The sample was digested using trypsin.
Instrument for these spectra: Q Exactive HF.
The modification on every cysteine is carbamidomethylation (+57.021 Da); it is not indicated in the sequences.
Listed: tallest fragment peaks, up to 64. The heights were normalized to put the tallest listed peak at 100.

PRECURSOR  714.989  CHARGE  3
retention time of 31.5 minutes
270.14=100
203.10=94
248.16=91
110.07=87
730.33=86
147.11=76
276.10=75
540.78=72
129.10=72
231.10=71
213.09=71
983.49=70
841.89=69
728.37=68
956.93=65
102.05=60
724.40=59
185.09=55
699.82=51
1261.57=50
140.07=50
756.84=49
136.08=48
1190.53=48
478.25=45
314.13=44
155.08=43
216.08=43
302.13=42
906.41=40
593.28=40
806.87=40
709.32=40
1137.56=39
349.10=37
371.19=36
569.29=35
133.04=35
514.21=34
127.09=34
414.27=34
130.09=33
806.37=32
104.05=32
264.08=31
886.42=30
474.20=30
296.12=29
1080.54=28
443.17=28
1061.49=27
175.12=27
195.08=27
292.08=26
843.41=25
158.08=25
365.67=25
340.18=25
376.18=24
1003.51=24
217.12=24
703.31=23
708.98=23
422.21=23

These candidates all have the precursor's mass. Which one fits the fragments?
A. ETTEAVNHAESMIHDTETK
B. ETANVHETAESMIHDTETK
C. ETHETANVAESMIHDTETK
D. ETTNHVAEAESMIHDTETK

A, sequence ETTEAVNHAESMIHDTETK. Matched b and y ions by option: 18 for A, 14 for B, 13 for C and 14 for D.

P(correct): 0.99
What each peak is: {"y1": 147.11, "y2": 248.16, "y4": 478.25, "y5": 593.28, "y6": 730.33, "y6^2": 365.67, "y7": 843.41, "y7^2": 422.21, "y9": 1061.49, "y10": 1190.53, "y11": 1261.57, "y12^2": 699.82, "y13^2": 756.84, "y14^2": 806.37, "y15^2": 841.89, "y16^2": 906.41, "y17^2": 956.93, "b2": 231.10, "y1-H2O": 129.10, "y1-NH3": 130.09, "b2-H2O": 213.09, "b3-H2O": 314.13, "b4-H2O": 443.17, "b5-H2O": 514.21, "a1": 102.05, "a2": 203.10, "precursor-H2O^3": 708.98, "precursor-NH3^3": 709.32, "internal TEA": 302.13, "immonium M": 104.05, "immonium H": 110.07, "y14^2 isotope": 806.87}